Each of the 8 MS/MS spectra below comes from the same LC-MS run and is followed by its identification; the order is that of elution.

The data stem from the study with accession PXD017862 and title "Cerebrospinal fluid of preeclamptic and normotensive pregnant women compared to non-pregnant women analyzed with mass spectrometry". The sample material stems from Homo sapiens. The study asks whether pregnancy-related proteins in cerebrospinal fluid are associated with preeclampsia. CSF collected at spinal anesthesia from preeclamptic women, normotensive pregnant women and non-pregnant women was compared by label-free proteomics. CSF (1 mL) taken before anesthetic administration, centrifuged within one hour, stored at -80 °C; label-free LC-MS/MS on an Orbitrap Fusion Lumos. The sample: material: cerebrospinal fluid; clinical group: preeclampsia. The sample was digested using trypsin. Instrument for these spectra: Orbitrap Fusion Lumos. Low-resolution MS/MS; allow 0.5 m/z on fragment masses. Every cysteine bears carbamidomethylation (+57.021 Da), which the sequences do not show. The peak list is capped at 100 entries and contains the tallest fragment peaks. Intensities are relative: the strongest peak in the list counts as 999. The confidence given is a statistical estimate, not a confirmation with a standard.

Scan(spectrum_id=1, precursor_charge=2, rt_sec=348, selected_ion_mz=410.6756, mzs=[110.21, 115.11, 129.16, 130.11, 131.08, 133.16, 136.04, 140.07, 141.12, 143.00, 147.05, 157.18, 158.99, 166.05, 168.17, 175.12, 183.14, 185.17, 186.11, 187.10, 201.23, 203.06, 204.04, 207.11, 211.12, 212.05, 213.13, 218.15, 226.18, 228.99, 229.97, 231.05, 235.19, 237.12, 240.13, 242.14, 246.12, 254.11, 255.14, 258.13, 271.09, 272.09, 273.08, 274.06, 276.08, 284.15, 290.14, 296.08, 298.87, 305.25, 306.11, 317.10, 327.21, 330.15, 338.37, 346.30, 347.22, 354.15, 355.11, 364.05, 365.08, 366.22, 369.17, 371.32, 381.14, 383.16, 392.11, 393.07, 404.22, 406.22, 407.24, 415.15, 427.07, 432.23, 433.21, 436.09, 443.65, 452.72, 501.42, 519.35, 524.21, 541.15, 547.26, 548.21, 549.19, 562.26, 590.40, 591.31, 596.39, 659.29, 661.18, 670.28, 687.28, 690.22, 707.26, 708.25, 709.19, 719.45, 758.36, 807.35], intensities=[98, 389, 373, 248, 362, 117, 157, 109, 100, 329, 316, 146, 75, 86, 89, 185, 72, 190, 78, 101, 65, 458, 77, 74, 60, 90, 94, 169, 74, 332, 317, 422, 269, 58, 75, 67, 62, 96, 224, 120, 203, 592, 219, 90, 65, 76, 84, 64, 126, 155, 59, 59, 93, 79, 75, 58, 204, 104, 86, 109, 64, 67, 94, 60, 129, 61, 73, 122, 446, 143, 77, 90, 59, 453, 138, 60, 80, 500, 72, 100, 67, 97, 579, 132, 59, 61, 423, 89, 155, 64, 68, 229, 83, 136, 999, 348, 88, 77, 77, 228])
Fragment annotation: y1 +R at 175.12 | y5 at 590.40 | b2 +DD at 231.05 | b5 +SDN at 547.26 | y1-18 at 157.18 | y3-17 at 371.32 | b2-18 at 213.13 | b4-18 at 415.15 | a2 at 203.06 | a3 at 290.14 | b5 isotope at 548.21 | y5 isotope at 591.31
Potential peptides:
1. DDSDNVR 0.85
Monoisotopic mass: 819.3359 Da
Error: +0.9 ppm
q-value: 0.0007

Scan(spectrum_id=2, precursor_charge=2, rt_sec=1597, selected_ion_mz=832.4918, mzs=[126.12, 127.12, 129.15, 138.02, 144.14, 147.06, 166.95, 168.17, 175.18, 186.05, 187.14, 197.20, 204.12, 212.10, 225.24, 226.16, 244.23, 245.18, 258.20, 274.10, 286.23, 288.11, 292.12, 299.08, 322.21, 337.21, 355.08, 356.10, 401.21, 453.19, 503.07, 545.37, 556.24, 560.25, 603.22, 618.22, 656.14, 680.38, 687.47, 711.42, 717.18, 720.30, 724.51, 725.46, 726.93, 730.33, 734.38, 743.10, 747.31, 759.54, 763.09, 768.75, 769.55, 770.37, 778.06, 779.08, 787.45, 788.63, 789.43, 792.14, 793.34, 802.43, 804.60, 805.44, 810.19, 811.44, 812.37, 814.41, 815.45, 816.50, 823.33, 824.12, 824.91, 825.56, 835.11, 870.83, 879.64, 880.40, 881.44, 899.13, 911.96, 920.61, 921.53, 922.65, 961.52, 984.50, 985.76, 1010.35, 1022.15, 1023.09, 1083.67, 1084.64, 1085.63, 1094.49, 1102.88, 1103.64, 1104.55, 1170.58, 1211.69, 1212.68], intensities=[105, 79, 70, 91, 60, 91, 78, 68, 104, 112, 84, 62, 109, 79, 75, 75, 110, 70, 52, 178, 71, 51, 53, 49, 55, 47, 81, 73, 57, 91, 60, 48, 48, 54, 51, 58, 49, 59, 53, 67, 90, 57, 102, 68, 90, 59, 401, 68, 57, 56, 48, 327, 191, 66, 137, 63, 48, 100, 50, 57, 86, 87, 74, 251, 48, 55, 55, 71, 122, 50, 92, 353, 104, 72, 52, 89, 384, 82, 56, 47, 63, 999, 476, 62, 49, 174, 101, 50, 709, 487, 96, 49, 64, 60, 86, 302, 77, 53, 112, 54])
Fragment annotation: y1 +R at 175.18 | y2 +L at 288.11 | y6 at 724.51 | y8 +FL at 984.50 | y9 +V at 1083.67 | y10 +Q at 1211.69 | y13^2+ +PNL at 768.75 | b2 +KP at 226.16 | b4 +NL at 453.19 | b6 +QV at 680.38 | b3-18 at 322.21 | precursor-18^2+ at 823.33 | y9 isotope at 1084.64 | y10 isotope at 1212.68
Potential peptides:
1. KPNLQVFLGKHNLR 0.90
Monoisotopic mass: 1662.9682 Da
Error: +0.5 ppm
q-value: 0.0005

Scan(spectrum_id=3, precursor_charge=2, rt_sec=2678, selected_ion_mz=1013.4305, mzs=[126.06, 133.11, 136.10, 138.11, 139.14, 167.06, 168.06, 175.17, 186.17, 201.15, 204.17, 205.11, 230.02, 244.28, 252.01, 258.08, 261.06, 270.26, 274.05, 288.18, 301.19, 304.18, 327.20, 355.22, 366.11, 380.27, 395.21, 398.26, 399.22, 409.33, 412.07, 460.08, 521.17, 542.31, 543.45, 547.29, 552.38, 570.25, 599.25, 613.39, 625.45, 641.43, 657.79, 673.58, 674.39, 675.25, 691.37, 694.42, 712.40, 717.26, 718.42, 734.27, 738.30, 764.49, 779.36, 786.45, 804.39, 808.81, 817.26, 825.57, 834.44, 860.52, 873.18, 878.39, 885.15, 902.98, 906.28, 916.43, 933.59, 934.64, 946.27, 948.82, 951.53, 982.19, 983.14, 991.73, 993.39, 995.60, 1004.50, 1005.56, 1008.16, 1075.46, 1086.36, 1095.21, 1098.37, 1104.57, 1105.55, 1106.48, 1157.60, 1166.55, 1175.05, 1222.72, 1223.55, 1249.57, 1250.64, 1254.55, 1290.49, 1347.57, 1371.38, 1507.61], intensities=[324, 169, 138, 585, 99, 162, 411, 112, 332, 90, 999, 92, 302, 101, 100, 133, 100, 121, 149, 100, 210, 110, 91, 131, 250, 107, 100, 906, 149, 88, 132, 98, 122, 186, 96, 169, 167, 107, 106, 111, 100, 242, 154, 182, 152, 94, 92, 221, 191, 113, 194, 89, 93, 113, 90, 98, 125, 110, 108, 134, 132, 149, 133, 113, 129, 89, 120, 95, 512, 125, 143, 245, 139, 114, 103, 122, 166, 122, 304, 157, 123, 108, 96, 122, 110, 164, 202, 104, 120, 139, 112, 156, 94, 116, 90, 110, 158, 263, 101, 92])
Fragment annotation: y2 +GK at 204.17 | y3 +P at 301.19 | y4 +P at 398.26 | y7 +DLC at 786.45 | y9 +CE at 1075.46 | y10 +F at 1222.72 | y16^2+ at 885.15 | y17^2+ +P at 933.59 | b2 +CP at 258.08 | b3 +P at 355.22 | b4 +G at 412.07 | b8 at 804.39 | b9 +F at 951.53 | y2-18 at 186.17 | y4-18 at 380.27 | a1 at 133.11 | a2 at 230.02 | a3 at 327.20 | a5 at 547.29 | precursor-18^2+ at 1004.50 | immonium Y at 136.10 | y4 isotope at 399.22 | y10 isotope at 1223.55
Potential peptides:
1. CPPGYTGAFCEDLCPPGK 0.99
Monoisotopic mass: 2024.8431 Da
Error: +1.7 ppm
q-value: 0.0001

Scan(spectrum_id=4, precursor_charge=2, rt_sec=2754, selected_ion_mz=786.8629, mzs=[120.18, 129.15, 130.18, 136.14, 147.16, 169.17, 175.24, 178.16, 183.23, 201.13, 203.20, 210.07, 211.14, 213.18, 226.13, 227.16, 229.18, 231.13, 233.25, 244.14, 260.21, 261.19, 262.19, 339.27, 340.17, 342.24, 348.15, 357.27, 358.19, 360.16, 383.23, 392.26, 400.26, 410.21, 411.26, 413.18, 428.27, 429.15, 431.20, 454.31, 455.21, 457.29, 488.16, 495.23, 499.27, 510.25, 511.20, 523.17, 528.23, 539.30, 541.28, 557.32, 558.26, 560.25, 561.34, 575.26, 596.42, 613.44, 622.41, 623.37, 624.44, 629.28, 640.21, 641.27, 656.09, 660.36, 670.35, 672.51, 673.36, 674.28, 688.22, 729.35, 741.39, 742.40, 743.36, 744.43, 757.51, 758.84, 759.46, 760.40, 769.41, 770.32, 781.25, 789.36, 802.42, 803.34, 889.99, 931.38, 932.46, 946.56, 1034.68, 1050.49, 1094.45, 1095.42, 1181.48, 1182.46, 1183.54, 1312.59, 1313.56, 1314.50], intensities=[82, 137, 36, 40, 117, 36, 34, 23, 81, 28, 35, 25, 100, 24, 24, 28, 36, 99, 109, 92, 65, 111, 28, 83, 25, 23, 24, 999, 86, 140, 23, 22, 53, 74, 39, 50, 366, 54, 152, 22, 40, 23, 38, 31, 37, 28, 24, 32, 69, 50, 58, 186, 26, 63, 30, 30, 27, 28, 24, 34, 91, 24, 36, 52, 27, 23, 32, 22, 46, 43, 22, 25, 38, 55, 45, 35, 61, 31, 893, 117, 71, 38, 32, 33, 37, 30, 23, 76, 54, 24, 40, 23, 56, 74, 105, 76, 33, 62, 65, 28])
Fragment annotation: y1 +R at 175.24 | y3 +PQ at 400.26 | y4 +C at 560.25 | y5 +I at 673.36 | y6 +E at 802.42 | y7 +E at 931.38 | y8 +Y at 1094.45 | y9 +S at 1181.48 | y10 +M at 1312.59 | b2 +IF at 261.19 | b3 +M at 392.26 | y3-17 at 383.23 | b2-17 at 244.14 | b5-18 at 624.44 | a2 at 233.25 | immonium F at 120.18 | immonium Y at 136.14 | y4 isotope at 561.34 | y7 isotope at 932.46 | y9 isotope at 1182.46
Potential peptides:
1. IFMSYEEICPQR 0.90
Monoisotopic mass: 1571.7112 Da
Error: +0.0 ppm
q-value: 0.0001

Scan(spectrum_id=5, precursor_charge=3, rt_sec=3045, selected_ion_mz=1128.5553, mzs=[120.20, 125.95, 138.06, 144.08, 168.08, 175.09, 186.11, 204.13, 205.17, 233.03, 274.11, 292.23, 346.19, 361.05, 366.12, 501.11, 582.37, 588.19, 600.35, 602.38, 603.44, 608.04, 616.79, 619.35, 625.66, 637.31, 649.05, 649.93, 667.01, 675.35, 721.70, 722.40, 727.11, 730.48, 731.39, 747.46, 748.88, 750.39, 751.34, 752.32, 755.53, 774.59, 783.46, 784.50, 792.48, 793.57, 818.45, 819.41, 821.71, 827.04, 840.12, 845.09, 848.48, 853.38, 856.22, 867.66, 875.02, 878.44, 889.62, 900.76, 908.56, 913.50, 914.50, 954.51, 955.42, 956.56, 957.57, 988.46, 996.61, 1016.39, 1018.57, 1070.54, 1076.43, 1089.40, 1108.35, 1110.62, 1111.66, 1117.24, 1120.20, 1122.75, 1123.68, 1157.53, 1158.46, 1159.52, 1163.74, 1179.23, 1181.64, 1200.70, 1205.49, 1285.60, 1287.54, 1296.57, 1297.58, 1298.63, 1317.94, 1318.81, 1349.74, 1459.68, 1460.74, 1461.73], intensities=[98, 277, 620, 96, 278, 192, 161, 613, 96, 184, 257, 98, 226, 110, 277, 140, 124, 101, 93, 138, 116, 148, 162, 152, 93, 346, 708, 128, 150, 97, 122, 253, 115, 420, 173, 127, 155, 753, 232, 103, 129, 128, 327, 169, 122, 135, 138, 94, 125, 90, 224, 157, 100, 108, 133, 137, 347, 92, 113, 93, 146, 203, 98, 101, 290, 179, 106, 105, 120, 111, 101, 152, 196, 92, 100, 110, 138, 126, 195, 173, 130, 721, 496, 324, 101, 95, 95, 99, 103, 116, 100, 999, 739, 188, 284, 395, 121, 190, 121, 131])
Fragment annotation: y1 +R at 175.09 | y2 +V at 274.11 | y2^2+ at 138.06 | y3 +S at 361.05 | y5 +LQ at 602.38 | y6 +E at 731.39 | y6^2+ at 366.12 | y7 +S at 818.45 | y8 +H at 955.42 | y9 +D at 1070.54 | y10^2+ +E at 600.35 | y11 +P at 1296.57 | y11^2+ at 649.05 | y12 +Y at 1459.68 | y12^2+ at 730.48 | y21^2+ at 1205.49 | b7 at 637.31 | b8 +I at 750.39 | b11 +PQT at 1076.43 | b12^2+ +S at 582.37 | b14^2+ +SV at 675.35 | b15^2+ +F at 748.88 | b16^2+ +S at 792.48 | b18^2+ +IE at 913.50 | b22^2+ at 1157.53 | b16-18^2+ at 783.46 | a8 at 722.40 | precursor-18^3+ at 1122.75 | b8 isotope at 751.34 | y7 isotope at 819.41 | y8 isotope at 956.56 | y11 isotope at 1297.58 | y12 isotope at 1460.74
Potential peptides:
1. LGANGSHIPQTSSVFSIEVYPEDHSELQSVR 0.99
Monoisotopic mass: 3382.6430 Da
Error: +0.3 ppm
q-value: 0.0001

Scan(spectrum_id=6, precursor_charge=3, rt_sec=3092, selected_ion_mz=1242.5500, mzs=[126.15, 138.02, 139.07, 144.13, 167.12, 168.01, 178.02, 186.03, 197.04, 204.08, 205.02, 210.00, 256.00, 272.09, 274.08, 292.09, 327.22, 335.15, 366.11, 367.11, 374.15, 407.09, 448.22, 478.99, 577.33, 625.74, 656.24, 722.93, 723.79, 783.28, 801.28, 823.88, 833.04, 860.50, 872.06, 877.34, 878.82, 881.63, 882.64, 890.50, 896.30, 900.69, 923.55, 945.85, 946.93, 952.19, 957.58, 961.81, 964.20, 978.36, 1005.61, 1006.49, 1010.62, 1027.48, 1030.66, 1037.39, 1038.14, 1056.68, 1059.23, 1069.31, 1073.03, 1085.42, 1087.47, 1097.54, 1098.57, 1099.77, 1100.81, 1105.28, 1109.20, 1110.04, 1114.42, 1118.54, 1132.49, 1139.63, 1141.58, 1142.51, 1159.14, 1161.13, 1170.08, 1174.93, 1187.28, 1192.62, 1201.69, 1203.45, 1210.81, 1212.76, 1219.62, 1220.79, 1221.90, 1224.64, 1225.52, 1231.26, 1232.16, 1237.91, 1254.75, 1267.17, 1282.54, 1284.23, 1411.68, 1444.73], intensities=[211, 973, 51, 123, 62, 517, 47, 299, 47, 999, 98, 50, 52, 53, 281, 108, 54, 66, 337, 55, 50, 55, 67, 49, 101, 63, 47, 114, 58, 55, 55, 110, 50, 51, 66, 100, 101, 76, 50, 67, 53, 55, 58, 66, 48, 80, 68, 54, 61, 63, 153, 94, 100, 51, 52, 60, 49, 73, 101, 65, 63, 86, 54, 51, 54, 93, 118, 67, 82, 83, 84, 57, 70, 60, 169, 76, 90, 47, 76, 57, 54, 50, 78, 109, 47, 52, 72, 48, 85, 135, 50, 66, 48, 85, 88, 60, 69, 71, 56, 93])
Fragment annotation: y3 +STK at 335.15 | y3^2+ at 168.01 | y4 +L at 448.22 | y5 +E at 577.33 | y8 +SLI at 890.50 | y9 +D at 1005.61 | y10 +I at 1118.54 | y11 +T at 1219.62 | y13 +PQ at 1444.73 | b9 at 1030.66 | b10 +G at 1087.47 | b15^2+ at 823.88 | b17^2+ +DE at 945.85 | b18^2+ +E at 1010.62 | b20^2+ +M(ox)D at 1141.58 | y11-18 at 1201.69 | y13^2+ or b19^3+ at 722.93 | y9 isotope at 1006.49 | y11 isotope at 1220.79
Potential peptides:
1. RKEAEGTEEGGEEEDDEEM(ox)DPQTIDSLIELSTK 0.90
Monoisotopic mass: 3724.6269 Da
Error: +0.3 ppm
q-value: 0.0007

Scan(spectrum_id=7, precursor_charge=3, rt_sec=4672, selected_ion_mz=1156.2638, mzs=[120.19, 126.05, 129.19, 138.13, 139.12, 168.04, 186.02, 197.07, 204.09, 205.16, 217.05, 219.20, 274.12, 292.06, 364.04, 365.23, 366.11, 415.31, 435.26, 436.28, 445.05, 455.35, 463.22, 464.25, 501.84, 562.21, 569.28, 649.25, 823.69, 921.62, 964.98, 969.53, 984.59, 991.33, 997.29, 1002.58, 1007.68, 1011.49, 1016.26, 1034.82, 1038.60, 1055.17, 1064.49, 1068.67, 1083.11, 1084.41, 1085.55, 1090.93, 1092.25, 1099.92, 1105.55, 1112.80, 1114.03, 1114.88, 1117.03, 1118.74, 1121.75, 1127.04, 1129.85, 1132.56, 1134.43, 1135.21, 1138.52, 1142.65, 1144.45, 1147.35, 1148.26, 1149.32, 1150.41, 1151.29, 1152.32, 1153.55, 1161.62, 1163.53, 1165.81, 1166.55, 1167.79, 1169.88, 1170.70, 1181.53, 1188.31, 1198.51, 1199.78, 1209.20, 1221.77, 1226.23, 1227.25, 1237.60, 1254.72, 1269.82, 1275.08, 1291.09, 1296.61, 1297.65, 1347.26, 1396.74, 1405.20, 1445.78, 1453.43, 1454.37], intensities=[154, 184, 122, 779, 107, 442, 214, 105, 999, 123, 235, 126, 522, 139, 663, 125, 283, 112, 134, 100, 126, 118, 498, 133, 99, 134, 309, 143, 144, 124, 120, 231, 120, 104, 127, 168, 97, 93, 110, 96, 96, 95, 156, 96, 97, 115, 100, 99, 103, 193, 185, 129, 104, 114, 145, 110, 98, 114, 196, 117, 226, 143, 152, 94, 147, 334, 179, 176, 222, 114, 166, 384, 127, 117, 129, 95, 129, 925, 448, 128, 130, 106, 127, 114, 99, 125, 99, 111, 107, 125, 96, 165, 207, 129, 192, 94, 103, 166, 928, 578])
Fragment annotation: y21^2+ at 1169.88 | y22^2+ +L at 1226.23 | y24^2+ +LE at 1347.26 | y26^2+ +PD at 1453.43 | b2 +SE at 217.05 | b3 +F at 364.04 | b4 +V at 463.22 | b5 +V at 562.21 | b20^2+ at 1153.55 | y18^2+ or b18-18^2+ at 984.59 | precursor-18^3+ at 1150.41 | immonium F at 120.19 | b3 isotope at 365.23 | b4 isotope at 464.25
Potential peptides:
1. SEFVVPDLELPSWLTTGNYRIESVLSSSGKR 0.90
Monoisotopic mass: 3465.7780 Da
Error: -2.4 ppm
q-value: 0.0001

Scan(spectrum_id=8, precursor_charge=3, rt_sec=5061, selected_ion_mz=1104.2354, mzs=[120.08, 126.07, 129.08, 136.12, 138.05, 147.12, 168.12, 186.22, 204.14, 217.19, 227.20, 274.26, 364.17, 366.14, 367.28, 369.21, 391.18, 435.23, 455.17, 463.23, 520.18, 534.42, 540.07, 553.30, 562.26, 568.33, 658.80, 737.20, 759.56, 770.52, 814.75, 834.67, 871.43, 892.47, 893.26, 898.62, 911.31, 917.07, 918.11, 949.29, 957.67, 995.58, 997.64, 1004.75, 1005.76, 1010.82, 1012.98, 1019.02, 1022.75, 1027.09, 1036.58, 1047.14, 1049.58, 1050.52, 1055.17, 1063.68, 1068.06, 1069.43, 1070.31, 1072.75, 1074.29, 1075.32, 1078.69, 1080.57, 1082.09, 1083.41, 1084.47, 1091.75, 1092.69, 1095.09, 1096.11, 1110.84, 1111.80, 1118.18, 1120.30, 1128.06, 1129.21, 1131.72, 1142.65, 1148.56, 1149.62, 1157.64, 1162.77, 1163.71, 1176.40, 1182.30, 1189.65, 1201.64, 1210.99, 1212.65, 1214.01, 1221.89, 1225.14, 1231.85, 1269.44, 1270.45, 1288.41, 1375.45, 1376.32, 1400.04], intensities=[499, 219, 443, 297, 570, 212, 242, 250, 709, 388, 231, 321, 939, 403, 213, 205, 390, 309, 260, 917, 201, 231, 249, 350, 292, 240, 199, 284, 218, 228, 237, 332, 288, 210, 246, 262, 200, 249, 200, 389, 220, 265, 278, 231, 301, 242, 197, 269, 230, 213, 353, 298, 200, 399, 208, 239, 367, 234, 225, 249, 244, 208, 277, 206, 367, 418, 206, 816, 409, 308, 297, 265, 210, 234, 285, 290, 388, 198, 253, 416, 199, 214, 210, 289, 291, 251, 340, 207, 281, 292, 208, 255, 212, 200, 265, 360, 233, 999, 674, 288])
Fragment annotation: y1 +K at 147.12 | y2 +G at 204.14 | y11 at 1162.77 | y20^2+ at 1091.75 | y21^2+ +L at 1148.56 | y22^2+ +E at 1212.65 | y23^2+ +L at 1269.44 | y25^2+ +PD at 1375.45 | b2 +SE at 217.19 | b3 +F at 364.17 | b4 +V at 463.23 | b5 +V at 562.26 | y1-18 at 129.08 | immonium F at 120.08 | immonium Y at 136.12
Potential peptides:
1. SEFVVPDLELPSWLTTGNYRIESVLSSSGK 0.90
Monoisotopic mass: 3309.6769 Da
Error: +2.3 ppm
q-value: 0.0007